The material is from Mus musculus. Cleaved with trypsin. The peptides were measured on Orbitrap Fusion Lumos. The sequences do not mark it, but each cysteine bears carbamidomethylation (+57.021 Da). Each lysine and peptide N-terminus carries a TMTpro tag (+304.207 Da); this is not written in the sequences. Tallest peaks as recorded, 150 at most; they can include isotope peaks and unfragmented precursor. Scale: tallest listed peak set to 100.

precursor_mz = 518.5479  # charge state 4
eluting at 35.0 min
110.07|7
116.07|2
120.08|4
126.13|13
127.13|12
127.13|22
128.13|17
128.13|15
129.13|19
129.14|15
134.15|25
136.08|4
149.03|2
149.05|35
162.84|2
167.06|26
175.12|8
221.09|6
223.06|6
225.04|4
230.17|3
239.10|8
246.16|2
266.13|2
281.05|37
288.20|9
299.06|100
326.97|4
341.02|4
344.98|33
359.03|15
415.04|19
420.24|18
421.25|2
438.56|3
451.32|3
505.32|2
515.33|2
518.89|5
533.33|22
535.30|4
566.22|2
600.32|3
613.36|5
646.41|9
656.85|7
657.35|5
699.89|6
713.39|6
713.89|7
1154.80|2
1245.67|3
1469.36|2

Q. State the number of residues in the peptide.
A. 14 amino acid residues.

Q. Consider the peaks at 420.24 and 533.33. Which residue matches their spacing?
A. For a gap of 113.09, the match is leucine or isoleucine (L/I), with residue mass 113.08.

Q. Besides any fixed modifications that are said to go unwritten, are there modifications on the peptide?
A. No reportable modification.

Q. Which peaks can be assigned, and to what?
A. 175.12: y1 +R, 288.20: y2 +I, 613.36: y5 +PVE, 535.30: y8²⁺ +HRY, 656.85: y10²⁺ +NE, 713.39: y11²⁺ +I, 420.24: b1 +D, 533.33: b2 +L, 646.41: b3 +L, 505.32: a2, 110.07: imm. H, 136.08: imm. Y, 126.13: tag reporter, 127.13: tag reporter, 127.13: tag reporter, 128.13: tag reporter, 128.13: tag reporter, 129.13: tag reporter, 129.14: tag reporter, 134.15: tag reporter, 657.35: y10²⁺+i, 713.89: y11²⁺+i

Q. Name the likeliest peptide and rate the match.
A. DLLINEHRYPVEIR
Estimated confidence: 99%

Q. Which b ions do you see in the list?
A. b1, b2 and b3.